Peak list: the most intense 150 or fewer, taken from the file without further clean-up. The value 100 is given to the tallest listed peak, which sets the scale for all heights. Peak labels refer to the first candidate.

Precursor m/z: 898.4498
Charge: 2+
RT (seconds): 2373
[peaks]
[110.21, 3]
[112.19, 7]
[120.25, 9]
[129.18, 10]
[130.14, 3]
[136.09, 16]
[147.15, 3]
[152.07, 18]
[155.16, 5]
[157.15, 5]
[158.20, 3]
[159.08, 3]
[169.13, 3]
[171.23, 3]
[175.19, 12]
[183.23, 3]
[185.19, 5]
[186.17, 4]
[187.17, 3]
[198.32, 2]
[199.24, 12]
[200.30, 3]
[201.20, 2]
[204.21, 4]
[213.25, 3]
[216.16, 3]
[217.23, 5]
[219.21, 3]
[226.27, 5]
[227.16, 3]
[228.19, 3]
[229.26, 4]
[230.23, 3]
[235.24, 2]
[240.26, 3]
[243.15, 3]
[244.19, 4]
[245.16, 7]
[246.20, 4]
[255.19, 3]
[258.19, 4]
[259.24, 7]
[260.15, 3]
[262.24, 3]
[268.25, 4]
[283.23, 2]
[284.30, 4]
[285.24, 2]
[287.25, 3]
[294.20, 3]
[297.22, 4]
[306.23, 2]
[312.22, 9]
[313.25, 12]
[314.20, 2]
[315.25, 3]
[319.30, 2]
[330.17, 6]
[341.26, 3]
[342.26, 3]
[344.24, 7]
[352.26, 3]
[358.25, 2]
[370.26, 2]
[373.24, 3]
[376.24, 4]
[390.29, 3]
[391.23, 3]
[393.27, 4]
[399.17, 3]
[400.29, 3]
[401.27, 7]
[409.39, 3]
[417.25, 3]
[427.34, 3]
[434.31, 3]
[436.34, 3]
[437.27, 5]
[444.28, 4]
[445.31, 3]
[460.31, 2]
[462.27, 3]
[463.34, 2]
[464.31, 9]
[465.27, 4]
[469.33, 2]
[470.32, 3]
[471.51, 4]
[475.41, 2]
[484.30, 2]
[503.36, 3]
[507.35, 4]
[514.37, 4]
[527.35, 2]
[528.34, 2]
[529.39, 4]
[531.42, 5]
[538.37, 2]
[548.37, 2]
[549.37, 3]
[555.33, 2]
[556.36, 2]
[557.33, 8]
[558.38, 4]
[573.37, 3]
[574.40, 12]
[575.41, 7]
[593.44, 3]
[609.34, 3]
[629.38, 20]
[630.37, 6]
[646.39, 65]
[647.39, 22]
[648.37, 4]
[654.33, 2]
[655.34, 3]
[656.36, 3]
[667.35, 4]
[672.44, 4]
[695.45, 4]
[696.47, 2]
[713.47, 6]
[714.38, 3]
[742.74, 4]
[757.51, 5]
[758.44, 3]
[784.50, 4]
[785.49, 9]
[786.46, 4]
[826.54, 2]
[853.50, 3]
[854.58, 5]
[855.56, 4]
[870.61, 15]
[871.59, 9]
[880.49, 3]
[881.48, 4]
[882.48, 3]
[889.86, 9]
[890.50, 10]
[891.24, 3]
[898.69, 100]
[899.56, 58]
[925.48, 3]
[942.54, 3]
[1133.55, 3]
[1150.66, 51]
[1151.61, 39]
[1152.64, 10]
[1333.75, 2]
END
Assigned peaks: [(175.19, "y1"), (246.20, "y2"), (393.27, "y3"), (464.31, "y4"), (593.44, "y5"), (1150.66, "y10"), (417.25, "b3"), (531.42, "b4"), (646.39, "b5"), (942.54, "b8"), (157.15, "y1-H2O"), (228.19, "y2-H2O"), (376.24, "y3-NH3"), (1133.55, "y10-NH3"), (287.25, "b2-NH3"), (514.37, "b4-NH3"), (629.38, "b5-NH3"), (853.50, "b7-H2O"), (129.18, "a1"), (503.36, "a4"), (120.25, "immonium F"), (630.37, "b5-NH3 13C"), (647.39, "b5 13C"), (1151.61, "y10 13C")]
Candidates, best first:
1. RFLNDPQAFNEAFAR (0.99)
Modifications: none; Formula: C81H118N24O23; Calculated mass: 1794.8802 Da; Precursor error: +2.7 ppm; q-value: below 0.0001; Protein match: Catalase-peroxidase 1 (katG1, Q7A978); Residues: 392-406; Observed mass: 1794.885 Da

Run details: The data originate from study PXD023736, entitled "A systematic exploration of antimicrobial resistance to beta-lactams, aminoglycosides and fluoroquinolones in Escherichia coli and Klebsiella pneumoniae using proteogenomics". The sample material stems from Escherichia coli. Sample details: material: cell pellet; medium: Mueller-Hinton II broth; time: overnight culture. The digestion used trypsin. Acquisition details: instrument Orbitrap Fusion Lumos, fragmentation HCD. Fragments were measured at unit resolution, so match them within 0.5 m/z.